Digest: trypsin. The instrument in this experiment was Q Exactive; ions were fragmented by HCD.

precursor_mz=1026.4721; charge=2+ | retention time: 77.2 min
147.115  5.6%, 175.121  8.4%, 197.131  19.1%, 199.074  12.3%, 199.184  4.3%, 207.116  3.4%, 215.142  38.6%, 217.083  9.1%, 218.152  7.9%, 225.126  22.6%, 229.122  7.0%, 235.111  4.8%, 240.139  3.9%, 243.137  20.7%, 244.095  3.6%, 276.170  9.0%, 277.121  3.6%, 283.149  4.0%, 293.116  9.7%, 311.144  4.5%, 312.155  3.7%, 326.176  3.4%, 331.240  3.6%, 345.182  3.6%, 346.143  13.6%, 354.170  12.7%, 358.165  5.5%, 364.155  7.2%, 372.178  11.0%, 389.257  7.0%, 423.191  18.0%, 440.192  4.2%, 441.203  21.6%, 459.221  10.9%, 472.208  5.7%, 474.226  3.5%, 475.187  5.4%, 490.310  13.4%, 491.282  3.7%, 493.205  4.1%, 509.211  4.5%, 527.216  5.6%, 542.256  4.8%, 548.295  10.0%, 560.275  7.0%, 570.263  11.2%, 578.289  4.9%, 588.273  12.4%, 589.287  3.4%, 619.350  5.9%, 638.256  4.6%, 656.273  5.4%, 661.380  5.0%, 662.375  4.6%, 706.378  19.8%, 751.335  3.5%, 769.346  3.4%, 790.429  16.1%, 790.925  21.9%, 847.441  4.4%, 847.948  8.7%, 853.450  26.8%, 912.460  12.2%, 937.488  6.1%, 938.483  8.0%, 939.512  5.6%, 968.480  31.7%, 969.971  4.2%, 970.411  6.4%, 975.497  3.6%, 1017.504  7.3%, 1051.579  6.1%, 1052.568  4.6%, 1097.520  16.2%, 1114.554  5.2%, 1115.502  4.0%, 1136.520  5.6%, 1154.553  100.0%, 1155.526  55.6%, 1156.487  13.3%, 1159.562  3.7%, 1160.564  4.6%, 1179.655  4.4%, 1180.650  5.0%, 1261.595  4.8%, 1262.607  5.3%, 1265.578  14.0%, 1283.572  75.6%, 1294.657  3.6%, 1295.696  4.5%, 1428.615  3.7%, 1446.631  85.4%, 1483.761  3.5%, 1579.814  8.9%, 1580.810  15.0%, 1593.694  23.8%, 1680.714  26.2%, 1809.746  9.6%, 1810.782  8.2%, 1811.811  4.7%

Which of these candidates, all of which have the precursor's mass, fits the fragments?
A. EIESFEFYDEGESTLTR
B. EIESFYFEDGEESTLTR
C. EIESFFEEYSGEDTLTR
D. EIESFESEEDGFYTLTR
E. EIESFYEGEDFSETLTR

E, namely EIESFYEGEDFSETLTR. Matched b and y fragment ions: 10 for A, 13 for B, 9 for C, 9 for D and 17 for E.

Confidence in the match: 0.99
Fragment annotation: 175.121 = y1 | 199.074 = ES-18 internal | 207.116 = SF-28 internal | 215.142 = a2 | 217.083 = ES internal | 225.126 = b2-18 | 235.111 = SF internal | 243.137 = b2 | 276.170 = y2 | 283.149 = FY-28 internal | 293.116 = YE internal | 311.144 = FY internal | 346.143 = ESF-18 internal | 354.170 = b3-18 | 364.155 = ESF internal | 372.178 = b3 | 389.257 = y3 | 441.203 = b4-18 | 459.221 = b4 | 490.310 = y4 | 527.216 = ESFY internal | 588.273 = b5-18 | 619.350 = y5 | 706.378 = y6 | 751.335 = b6-18 | 769.346 = b6 | 853.450 = y7 | 968.480 = y8 | 1097.520 = y9 | 1136.520 = y10-18 | 1154.553 = y10 | 1265.578 = y11-18 | 1283.572 = y11 | 1428.615 = y12-18 | 1446.631 = y12 | 1593.694 = y13 | 1680.714 = y14 | 1809.746 = y15